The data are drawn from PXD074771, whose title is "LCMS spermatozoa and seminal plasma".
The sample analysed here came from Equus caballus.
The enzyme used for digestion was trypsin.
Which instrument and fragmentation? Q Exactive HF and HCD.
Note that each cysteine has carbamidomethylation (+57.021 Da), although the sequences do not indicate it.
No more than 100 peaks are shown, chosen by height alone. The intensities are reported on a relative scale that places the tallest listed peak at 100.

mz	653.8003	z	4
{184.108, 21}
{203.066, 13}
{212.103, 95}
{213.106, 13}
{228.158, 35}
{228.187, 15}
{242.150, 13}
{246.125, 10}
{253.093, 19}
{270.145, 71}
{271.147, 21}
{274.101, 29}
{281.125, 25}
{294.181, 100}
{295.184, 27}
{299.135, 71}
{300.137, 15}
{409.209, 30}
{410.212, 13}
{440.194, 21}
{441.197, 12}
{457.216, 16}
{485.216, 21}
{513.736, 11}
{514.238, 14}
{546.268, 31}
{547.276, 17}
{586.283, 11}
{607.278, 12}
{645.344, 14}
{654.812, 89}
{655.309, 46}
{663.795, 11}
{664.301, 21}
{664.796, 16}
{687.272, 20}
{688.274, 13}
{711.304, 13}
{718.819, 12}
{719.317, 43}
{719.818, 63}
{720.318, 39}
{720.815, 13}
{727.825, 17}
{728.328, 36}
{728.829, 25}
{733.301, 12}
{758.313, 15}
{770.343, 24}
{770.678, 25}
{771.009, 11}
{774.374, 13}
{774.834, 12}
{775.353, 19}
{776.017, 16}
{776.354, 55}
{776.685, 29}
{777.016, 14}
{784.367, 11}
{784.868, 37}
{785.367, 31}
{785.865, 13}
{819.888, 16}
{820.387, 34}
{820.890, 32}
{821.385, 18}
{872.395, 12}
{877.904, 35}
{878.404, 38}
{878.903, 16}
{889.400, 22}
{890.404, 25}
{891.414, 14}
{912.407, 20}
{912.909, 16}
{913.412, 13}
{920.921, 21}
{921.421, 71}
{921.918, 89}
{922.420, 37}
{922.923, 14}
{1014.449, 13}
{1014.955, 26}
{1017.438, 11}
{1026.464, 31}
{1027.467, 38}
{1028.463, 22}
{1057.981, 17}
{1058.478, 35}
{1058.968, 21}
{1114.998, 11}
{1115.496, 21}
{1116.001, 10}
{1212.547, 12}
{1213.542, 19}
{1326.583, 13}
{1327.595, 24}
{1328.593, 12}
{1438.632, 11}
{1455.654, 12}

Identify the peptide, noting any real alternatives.
SSIPNSWSDAIQNWHDEVHDFK
Conf.: very strong

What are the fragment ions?
m/z 270.145: b3-H2O
m/z 271.147: b3-H2O M+1
m/z 274.101: int. SDA
m/z 281.125: int. PNS-H2O
m/z 294.181: y2
m/z 295.184: y2 M+1
m/z 299.135: int. PNS
m/z 300.137: int. PNS M+1
m/z 409.209: y3
m/z 410.212: y3 M+1
m/z 485.216: int. PNSW
m/z 513.736: y8 2+
m/z 514.238: y8 2+ M+1
m/z 546.268: y4
m/z 547.276: y4 M+1
m/z 586.283: b6
m/z 645.344: y5
m/z 663.795: y10 2+
m/z 687.272: int. PNSWSD
m/z 688.274: int. PNSWSD M+1
m/z 718.819: y11-H2O 2+
m/z 719.317: y11-NH3 2+
m/z 719.818: y11-NH3 2+ M+1
m/z 720.318: y11-NH3 2+ M+2
m/z 720.815: y11-NH3 2+ M+3
m/z 727.825: y11 2+
m/z 774.374: y6
m/z 775.353: y12-H2O 2+
m/z 784.367: y12 2+
m/z 819.888: y13 2+
m/z 889.400: y7
m/z 890.404: y7 M+1
m/z 891.414: y7 M+2
m/z 912.407: y15-NH3 2+
m/z 912.909: y15-NH3 2+ M+1
m/z 913.412: y15-NH3 2+ M+2
m/z 920.921: y15 2+
m/z 1026.464: y8
m/z 1027.467: y8 M+1
m/z 1028.463: y8 M+2
m/z 1212.547: y9
m/z 1326.583: y10